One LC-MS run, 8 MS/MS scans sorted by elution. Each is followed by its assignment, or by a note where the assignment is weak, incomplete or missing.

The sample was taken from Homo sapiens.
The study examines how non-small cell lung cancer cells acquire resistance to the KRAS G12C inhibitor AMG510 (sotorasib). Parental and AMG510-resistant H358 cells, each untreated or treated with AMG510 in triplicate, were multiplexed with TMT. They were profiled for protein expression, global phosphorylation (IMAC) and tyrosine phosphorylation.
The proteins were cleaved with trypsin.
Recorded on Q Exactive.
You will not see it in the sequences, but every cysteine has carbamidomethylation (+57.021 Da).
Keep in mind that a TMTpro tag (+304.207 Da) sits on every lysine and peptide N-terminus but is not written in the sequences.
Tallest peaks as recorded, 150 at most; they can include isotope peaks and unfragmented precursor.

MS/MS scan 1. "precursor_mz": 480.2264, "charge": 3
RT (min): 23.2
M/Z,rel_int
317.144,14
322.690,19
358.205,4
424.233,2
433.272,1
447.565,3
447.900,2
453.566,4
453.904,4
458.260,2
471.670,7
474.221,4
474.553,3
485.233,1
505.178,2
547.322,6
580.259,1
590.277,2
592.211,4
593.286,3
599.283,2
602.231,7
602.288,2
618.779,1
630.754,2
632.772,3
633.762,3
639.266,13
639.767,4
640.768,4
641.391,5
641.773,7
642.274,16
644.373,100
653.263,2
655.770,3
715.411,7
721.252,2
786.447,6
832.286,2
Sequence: QREESY(+79.97)SR
P(correct): 90%
Other candidates: -
Calculated monoisotopic mass: 1437.6574 Da; Intensity explained: 10%; Bonds covered: 5 of 7
Fragment assignments:
592.211	y(4)
474.221	parent-H2O+++
447.565	parent-H3PO4+++
632.772	b(7)++
474.553	parent-H2O+++ isotope
505.178	y(3)
447.900	parent-H3PO4+++ isotope
832.286	y(6)-H2O
424.233	b(4)++
721.252	y(5)
433.272	b(1)
580.259	b(6)-H2O++

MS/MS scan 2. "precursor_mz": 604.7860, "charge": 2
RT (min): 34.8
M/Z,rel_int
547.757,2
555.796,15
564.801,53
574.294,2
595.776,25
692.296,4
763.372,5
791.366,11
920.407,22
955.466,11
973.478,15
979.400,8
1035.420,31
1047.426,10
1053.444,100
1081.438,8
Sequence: SY(+79.97)GVENR
P(correct): 95%
Other candidates: -
Calculated monoisotopic mass: 1207.5559 Da; Intensity explained: 26%; Bonds covered: 4 of 6
Fragment assignments:
595.776	parent-H2O++
920.407	b(5)
555.796	parent-H3PO4++
791.366	b(4)
763.372	a(4)
692.296	b(3)
574.294	y(5)

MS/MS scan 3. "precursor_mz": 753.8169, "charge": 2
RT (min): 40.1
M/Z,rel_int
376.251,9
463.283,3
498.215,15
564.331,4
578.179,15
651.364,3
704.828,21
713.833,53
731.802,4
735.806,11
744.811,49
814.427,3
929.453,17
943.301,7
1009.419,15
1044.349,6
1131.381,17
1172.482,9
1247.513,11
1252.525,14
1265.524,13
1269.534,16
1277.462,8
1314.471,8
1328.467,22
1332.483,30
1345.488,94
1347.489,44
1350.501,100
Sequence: ASTSYDY(+79.97)CR
P(correct): 90%
Other candidates: ASTSY(+79.97)DYCR 10%
Too few site-determining ions to place the modification firmly.
Calculated monoisotopic mass: 1505.6183 Da; Intensity explained: 26%; Bonds covered: 7 of 8
Fragment assignments, assuming the first:
744.811	parent-H2O++
704.828	parent-H3PO4++
929.453	b(6)
1131.381	y(8)
578.179	y(3)
376.251	b(1)
1172.482	b(7)
943.301	y(6)
1044.349	y(7)
564.331	b(3)
814.427	b(5)
651.364	b(4)
463.283	b(2)

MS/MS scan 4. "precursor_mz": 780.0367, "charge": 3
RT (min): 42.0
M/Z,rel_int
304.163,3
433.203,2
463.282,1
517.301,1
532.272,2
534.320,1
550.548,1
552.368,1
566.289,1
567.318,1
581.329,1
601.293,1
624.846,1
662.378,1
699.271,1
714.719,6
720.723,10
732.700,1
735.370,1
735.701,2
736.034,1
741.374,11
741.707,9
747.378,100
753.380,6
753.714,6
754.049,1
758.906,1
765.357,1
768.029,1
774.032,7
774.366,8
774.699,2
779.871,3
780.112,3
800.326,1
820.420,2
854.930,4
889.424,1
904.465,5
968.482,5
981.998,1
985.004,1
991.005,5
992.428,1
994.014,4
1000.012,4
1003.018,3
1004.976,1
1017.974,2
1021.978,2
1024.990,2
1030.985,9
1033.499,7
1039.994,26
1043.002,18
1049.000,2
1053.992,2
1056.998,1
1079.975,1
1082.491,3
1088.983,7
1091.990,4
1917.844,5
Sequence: GTAQY(+79.97)SSQKS(+79.97)VEER
P(correct): 95%
Other candidates: -
Calculated monoisotopic mass: 2337.0900 Da; Intensity explained: 48%; Bonds covered: 9 of 13
Fragment assignments:
747.378	parent-H3PO4+++
774.366	parent-H2O+++ isotope
774.032	parent-H2O+++
1033.499	b(13)-H3PO4++
904.465	b(11)-H3PO4++
854.930	b(10)-H3PO4++
304.163	y(2)
1082.491	b(13)++
820.420	b(9)++
1017.974	b(12)++
433.203	y(3)
532.272	y(4)
774.699	parent-H2O+++ 2nd isotope
889.424	y(12)-H3PO4++
601.293	y(5)-H3PO4
662.378	b(4)
517.301	y(6)-H3PO4++
534.320	b(3)
624.846	y(8)-H3PO4++
566.289	y(6)++
463.282	b(2)
699.271	y(5)
581.329	y(7)-H3PO4++

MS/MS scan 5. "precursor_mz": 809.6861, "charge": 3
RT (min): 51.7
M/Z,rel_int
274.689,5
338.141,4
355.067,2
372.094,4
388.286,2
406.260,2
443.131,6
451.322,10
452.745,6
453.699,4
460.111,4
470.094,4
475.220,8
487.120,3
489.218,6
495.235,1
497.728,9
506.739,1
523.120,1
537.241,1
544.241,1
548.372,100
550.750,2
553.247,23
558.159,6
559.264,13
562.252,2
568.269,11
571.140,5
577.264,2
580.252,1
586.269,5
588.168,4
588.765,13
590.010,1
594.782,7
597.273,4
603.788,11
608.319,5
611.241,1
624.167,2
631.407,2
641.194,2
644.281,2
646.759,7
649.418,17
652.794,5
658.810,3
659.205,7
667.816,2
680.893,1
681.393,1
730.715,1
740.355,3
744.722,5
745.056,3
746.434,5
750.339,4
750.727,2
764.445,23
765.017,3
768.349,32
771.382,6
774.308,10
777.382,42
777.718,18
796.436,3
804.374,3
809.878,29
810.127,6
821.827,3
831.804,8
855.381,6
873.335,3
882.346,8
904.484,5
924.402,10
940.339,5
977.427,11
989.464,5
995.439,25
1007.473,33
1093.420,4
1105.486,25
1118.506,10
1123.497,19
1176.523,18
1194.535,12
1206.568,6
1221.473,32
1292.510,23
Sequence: TDSCSS(+79.97)AQAQY(+79.97)DTPK
P(correct): 95%
Other candidates: -
Calculated monoisotopic mass: 2426.0359 Da; Intensity explained: 57%; Bonds covered: 12 of 14
Fragment assignments:
548.372	y(2)
1007.473	y(5)
1221.473	b(8)
768.349	b(4)
995.439	b(7)-H3PO4
764.445	y(4)
1292.510	b(9)
1123.497	b(8)-H3PO4
649.418	y(3)
559.264	y(6)-H2O++
1194.535	b(9)-H3PO4
603.788	y(7)++
568.269	y(6)++
451.322	y(1)
924.402	b(6)-H3PO4
1118.506	y(6)-NH3
594.782	y(7)-H2O++
1206.568	y(7)
558.159	internal-AQY(+79.97)D
443.131	internal-AQY(+79.97)
855.381	b(5)
746.434	y(4)-H2O
989.464	y(5)-H2O
274.689	y(2)++
608.319	b(3)
588.168	internal-QY(+79.97)DT
1093.420	b(7)
460.111	internal-Y(+79.97)DT
372.094	internal-QY(+79.97)
750.339	b(4)-H2O
487.120	internal-QY(+79.97)D
740.355	a(4)
658.810	y(8)-H2O++
667.816	y(8)++
631.407	y(3)-H2O
406.260	b(1)
495.235	y(5)-H2O++

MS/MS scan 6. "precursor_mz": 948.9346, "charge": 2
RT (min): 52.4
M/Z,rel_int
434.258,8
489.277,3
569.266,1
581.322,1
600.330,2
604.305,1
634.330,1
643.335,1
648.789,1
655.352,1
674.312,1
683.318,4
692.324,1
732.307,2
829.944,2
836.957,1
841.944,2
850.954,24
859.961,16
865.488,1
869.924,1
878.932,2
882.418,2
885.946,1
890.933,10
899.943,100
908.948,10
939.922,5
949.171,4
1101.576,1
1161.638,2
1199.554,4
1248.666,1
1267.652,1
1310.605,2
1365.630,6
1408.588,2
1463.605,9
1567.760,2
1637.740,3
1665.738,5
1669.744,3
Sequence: EPS(+79.97)PVRY(+79.97)DNLSR
P(correct): 90%
Other candidates: -
Calculated monoisotopic mass: 1895.8504 Da; Intensity explained: 60%; Bonds covered: 4 of 11
Fragment assignments:
899.943	parent-H3PO4++
1463.605	y(11)
434.258	b(1)
1365.630	y(11)-H3PO4
939.922	parent-H2O++
1199.554	y(9)
683.318	y(11)-H3PO4++
489.277	y(4)
600.330	b(3)-H3PO4
1408.588	b(8)
732.307	y(11)++
1310.605	b(8)-H3PO4
604.305	y(5)

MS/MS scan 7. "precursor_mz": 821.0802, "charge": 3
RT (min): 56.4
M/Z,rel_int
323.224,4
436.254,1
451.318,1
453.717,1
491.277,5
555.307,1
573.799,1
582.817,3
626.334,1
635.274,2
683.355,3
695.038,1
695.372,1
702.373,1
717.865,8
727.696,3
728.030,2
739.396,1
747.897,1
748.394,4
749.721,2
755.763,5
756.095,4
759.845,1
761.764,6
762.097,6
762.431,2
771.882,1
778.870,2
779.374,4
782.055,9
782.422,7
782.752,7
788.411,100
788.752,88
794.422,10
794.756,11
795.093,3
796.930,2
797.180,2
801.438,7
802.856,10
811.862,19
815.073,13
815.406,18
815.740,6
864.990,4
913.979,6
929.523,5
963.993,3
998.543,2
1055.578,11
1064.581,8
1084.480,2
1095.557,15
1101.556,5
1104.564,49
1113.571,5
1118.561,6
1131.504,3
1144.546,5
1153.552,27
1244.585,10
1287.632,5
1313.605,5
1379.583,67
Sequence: SY(+79.97)PKSNS(+79.97)SKEYV
P(correct): 60%
Other candidates: SY(+79.97)PKS(+79.97)NSSKEYV 25%
Too few site-determining ions to place the modification firmly.
Fragment assignments, assuming the first:
788.411	parent-H3PO4+++
788.752	parent-H3PO4+++ isotope
815.406	parent-H2O+++ isotope
815.073	parent-H2O+++
717.865	b(7)-H3PO4++
913.979	y(10)++
815.740	parent-H2O+++ 2nd isotope
929.523	y(5)
864.990	y(10)-H3PO4++
582.817	b(4)++
683.355	b(6)++
635.274	b(2)
998.543	y(6)-H3PO4
626.334	b(5)++

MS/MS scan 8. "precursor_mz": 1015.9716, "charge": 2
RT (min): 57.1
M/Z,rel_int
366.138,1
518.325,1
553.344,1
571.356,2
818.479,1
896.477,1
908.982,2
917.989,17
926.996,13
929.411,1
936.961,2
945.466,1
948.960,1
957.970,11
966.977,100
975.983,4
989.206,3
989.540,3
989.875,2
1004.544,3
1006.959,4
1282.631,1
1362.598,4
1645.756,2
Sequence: GGVGSRADY(+79.97)DTLS(+79.97)LR
P(correct): 35%
Other candidates: GGVGSRADY(+79.97)DT(+79.97)LSLR 20%
Too few site-determining ions to place the modification firmly.
Fragment assignments, assuming the first:
966.977	parent-H3PO4++
1362.598	b(10)
1006.959	parent-H2O++
1004.544	b(8)
1645.756	b(13)-H3PO4
571.356	y(5)-H3PO4
929.411	y(7)-H3PO4
818.479	b(6)
518.325	b(3)